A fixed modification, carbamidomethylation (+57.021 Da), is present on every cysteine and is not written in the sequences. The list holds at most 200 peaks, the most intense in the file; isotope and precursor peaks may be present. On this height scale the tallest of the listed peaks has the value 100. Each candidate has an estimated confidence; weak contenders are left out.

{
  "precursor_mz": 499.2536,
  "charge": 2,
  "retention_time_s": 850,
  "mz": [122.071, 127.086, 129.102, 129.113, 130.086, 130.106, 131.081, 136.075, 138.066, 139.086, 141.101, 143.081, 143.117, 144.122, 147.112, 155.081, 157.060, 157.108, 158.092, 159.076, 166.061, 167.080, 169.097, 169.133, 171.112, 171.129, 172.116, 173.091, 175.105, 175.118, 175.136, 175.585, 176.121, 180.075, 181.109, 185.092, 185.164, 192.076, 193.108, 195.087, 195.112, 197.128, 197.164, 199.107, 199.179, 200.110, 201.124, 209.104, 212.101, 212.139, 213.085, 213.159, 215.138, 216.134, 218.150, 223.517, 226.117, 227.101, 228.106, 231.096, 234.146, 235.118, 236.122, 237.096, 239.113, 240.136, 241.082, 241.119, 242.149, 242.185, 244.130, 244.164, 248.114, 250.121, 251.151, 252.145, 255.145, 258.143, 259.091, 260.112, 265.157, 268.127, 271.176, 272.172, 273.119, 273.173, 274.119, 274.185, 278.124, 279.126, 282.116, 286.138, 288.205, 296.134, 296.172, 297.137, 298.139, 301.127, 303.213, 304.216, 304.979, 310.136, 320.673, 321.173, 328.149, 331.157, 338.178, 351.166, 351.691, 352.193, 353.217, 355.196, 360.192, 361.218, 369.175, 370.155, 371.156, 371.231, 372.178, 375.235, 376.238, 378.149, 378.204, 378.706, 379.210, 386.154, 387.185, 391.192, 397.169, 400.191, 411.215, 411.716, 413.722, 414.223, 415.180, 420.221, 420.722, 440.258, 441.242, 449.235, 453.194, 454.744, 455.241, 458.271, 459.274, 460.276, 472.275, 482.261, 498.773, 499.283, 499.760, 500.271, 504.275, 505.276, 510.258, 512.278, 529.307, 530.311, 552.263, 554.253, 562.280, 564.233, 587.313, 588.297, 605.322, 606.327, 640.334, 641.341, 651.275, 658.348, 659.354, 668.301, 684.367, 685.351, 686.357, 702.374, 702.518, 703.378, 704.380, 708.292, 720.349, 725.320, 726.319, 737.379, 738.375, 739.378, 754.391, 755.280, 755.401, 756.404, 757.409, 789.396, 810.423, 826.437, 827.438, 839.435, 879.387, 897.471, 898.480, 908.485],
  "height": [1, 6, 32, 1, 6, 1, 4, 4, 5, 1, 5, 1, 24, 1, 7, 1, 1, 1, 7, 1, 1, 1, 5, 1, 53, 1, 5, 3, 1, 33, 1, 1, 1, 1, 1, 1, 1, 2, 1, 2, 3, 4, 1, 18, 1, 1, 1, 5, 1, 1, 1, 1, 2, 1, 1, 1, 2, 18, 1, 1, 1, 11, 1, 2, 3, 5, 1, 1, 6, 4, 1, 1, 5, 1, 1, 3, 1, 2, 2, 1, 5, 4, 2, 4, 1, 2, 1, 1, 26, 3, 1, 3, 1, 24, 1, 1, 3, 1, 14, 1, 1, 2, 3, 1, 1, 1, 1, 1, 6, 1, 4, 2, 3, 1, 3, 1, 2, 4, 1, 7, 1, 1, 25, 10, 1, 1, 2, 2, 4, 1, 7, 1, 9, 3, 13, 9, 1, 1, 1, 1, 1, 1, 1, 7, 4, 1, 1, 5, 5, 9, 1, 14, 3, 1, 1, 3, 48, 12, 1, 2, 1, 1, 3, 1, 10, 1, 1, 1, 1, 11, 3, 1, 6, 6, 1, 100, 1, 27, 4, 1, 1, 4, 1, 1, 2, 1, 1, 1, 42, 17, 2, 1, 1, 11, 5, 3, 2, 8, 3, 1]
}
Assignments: 175.118 y1 +R; 288.205 y2 +L; 375.235 y3 +S; 504.275 y4 +E; 605.322 y5 +T; 702.374 y6 +P; 351.691 y6²⁺; 839.435 y7 +H; 420.221 y7²⁺; 159.076 b2 +SA; 296.134 b3 +H; 157.108 y1-H2O; 158.092 y1-NH3; 271.176 y2-NH3; 244.130 y4-NH3²⁺; 587.313 y5-H2O; 588.297 y5-NH3; 684.367 y6-H2O; 685.351 y6-NH3; 411.215 y7-H2O²⁺; 278.124 b3-H2O; 131.081 a2; 328.149 int(PTE); 415.180 int(PTES); 129.113 immonium R; 176.121 y1+i; 279.126 b3-H2O+i; 297.137 b3+i; 352.193 y6²⁺+i; 376.238 y3+i; 411.716 y7-H2O²⁺+i; 420.722 y7²⁺+i; 505.276 y4+i; 606.327 y5+i; 686.357 y6-NH3+i; 703.378 y6+i; 704.380 y6+2i
Sequences that fit:
1. SAHPTESLR: 0.99
Explained intensity: 32% | Cleavages seen: 7 of 8 | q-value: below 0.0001 | Protein's organism: Mus musculus | Residues the ladder does not order: S1-A2
Likely also present: VAAPEPEKR/2 at m/z 498.78, with 171.112 b2; 242.149 b3; 303.213 y2; 529.307 y4; 658.348 y5; 755.401 y6; 826.437 y7; 897.471 y8

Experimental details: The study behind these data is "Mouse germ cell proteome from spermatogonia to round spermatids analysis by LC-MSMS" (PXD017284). The sample was taken from Mus musculus. Conditions of this sample: material: male germ cells; fraction: fraction 1. Digest: trypsin. MS2 spectra: HCD, acquired on Q Exactive HF.